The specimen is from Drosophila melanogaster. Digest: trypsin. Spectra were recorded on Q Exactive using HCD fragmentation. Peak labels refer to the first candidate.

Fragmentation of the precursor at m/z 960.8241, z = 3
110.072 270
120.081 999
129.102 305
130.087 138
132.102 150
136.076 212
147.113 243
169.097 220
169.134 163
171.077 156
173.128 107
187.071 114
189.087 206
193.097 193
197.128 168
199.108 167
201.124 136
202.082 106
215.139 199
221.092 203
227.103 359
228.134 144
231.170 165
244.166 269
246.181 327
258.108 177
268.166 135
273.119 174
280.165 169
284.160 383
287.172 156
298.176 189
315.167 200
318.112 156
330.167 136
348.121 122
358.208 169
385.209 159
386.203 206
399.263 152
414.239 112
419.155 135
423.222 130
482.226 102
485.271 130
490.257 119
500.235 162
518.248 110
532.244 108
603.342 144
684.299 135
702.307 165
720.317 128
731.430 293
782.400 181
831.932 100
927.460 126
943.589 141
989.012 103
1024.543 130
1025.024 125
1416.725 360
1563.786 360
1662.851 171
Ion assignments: 120.081 (Imm-F) | 129.102 (y1-H2O) | 130.087 (y1-NH3) | 147.113 (y1) | 171.077 (b2-H2O) | 187.071 (int DA) | 189.087 (b2) | 197.128 (int TL-H2O) | 202.082 (int SGG) | 215.139 (int TL) | 228.134 (int GGI) | 246.181 (y2) | 273.119 (int ASGG) | 284.160 (b3-H2O) | 315.167 (int SGGI) | 318.112 (int DMA) | 330.167 (int LTD) | 348.121 (int TDM) | 385.209 (b4-H2O) | 490.257 (y4) | 500.235 (b5-H2O) | 518.248 (b5) | 603.342 (y5) | 702.307 (b7-H2O) | 720.317 (b7) | 731.430 (y6) | 782.400 (y14++) | 831.932 (y15++) | 943.589 (y8) | 989.012 (y19++) | 1024.543 (y20++) | 1416.725 (y13) | 1563.786 (y14) | 1662.851 (y15)
Sequence: STLTDMAIASGGIVFGDDADLVKLEDVK 0.99
Mods: none | Calculated monoisotopic mass: 2879.4474 Da | Precursor error: +1.1 ppm | Intensity explained: 58% | Bond coverage: 14 of 27 | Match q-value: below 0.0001 | Protein match: Heat shock protein 60A (Hsp60A, O02649) | Observed mass: 2879.450 Da | Residues the ladder does not order: S1-T2, L3-D5, M6-A7, S10-I13, G16-D20, L21-V22, E25-D26